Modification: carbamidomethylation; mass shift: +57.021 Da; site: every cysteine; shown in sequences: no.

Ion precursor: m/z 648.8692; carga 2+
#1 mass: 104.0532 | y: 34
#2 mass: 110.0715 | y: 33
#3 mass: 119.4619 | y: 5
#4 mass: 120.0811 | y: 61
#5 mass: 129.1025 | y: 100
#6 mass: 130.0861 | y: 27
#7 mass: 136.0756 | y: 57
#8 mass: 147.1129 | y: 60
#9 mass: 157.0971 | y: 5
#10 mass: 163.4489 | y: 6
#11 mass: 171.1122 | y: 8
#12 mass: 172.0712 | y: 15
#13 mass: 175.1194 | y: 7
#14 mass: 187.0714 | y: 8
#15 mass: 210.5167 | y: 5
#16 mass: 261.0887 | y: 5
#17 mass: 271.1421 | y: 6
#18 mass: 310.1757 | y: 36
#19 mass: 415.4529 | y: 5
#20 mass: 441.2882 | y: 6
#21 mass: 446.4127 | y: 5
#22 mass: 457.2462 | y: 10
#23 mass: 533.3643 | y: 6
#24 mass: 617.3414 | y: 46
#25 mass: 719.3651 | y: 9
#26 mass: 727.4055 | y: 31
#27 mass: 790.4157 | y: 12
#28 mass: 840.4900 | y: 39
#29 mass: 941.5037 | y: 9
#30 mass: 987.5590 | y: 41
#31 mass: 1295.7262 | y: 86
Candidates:
#1 TRAGELVLFYK 90%
Mods: none
Molecular formula: C61H97N15O16
Monoisotopic mass: 1295.7238 Da
Error: +0.1 ppm
From protein: 2,5-diamino-6-(ribosylamino)-4(3H)-pyrimidinone 5'-phosphate reductase (ribD, A0A060HTN5)
Location: 203-213
Protein's organism: Nitrososphaera viennensis
Observed mass: 1295.724 Da
Peaks accounted for:
immonium F 120.0811
y1-18 129.1025
y1-17 130.0861
immonium Y 136.0756
y1 147.1129
int. GE 187.0714
y2 310.1757
y3 457.2462
b7 727.4055
b8 840.4900
b9 987.5590

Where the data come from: The sample was taken from Nitrososphaera viennensis EN76. Recorded for this sample: strain: EN76; material: cells; treatment: copper limitation (TETA chelator); time: 13 days; extract: TRIzol protein extract. The protease used was trypsin. Spectra were acquired on Q Exactive Plus. Where isotope peaks gave a fragment's charge, it was converted to its singly charged m/z.